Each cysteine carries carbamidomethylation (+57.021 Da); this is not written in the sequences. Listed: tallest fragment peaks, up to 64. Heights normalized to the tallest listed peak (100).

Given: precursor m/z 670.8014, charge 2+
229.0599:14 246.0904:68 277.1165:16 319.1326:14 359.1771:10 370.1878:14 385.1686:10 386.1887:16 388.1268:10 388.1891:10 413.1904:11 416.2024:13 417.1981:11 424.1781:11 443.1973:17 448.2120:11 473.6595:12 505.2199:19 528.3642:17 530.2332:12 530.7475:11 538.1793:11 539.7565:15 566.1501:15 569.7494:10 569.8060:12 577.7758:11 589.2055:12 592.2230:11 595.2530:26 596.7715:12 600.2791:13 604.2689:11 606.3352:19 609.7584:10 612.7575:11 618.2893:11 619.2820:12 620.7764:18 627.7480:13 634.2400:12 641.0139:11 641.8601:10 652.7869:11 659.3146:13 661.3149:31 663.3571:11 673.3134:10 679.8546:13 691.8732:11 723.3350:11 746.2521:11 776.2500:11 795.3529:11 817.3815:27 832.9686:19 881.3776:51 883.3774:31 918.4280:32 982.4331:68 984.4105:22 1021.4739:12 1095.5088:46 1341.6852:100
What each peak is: 448.2120 = y4+, 595.2530 = y5+ +M[Oxidation], 881.3776 = y8+ +SAQ, 982.4331 = y9+ +T, 1095.5088 = y10+ +L, 246.0904 = b2+ +NM, 359.1771 = b3+ +L, 618.2893 = b6+ +TSA, 659.3146 = y6-CH4SO+, 817.3815 = y8-CH4SO+, 918.4280 = y9-CH4SO+, 229.0599 = b2-NH3+, 443.1973 = b4-NH3+, 530.2332 = b5-NH3+, 600.2791 = b6-H2O+
Proposed peptide: NMLTSAQM[Oxidation]ASDR - 99%
Precursor mass error: +1.6 ppm
Bond coverage: 6 of 11
Protein match: histidine kinase (cenK, A0A0H3C509)
Location: 277-288
Taxon: Caulobacter vibrioides
Observed mass: 1339.588 Da

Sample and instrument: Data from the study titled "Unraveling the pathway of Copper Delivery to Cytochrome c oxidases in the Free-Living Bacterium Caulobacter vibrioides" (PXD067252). Organism(s): Caulobacter vibrioides NA1000. Recorded for this sample: strain: NA1000; material: whole cells. The peptides result from digestion with trypsin. Note that the instrument was timsTOF Pro.